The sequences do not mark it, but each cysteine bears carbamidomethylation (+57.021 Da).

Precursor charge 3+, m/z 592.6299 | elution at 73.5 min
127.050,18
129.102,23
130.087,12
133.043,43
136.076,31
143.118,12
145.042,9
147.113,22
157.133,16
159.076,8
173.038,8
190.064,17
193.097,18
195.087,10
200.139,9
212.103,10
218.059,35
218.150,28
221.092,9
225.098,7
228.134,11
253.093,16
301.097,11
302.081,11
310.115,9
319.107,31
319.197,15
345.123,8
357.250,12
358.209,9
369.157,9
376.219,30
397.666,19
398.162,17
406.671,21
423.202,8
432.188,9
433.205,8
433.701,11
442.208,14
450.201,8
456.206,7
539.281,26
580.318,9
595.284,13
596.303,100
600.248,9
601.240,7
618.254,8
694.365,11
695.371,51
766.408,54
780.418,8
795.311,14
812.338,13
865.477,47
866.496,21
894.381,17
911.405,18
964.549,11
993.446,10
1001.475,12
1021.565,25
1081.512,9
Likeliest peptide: CGTALDHGVVAVGYGTAK (0.99)
Precursor error: +0.4 ppm
Bonds covered: 14 of 17
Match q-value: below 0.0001
Protein match: Cysteine proteinase (LOC100805702, I1MXL3)
Location: 301-318
Fragment ions:
596.303 → y(6)
766.408 → y(8)
695.371 → y(7)
865.477 → y(9)
133.043 → a(1)
218.059 → b(2)
136.076 → imm Y
319.107 → b(3)
376.219 → y(4)
218.150 → y(2)
539.281 → y(5)
1021.565 → y(11)
129.102 → y(1)-H2O
147.113 → y(1)
406.671 → b(8)²⁺
397.666 → b(8)-H2O²⁺
193.097 → int. GY-CO
911.405 → b(9)
190.064 → a(2)
253.093 → int. DH
319.197 → y(3)
812.338 → b(8)
130.087 → y(1)-NH3
301.097 → b(3)-H2O
964.549 → y(10)
228.134 → int. AVG
195.087 → int. HG
1081.512 → b(11)
310.115 → int. DHG
369.157 → b(7)-H2O²⁺
221.092 → int. GY
358.209 → y(4)-H2O
200.139 → y(2)-H2O
600.248 → b(6)-H2O
159.076 → int. GT
423.202 → int. LDHG
618.254 → b(6)
225.098 → int. DH-CO
456.206 → b(9)²⁺

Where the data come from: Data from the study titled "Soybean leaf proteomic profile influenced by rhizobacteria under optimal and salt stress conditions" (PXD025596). Sample source (organism): Glycine max. Recorded for this sample: material: leaf; setting: growth chamber, vermiculite; time: 28 days after planting. Peptides were produced with trypsin as the protease. Spectra from Q Exactive HF.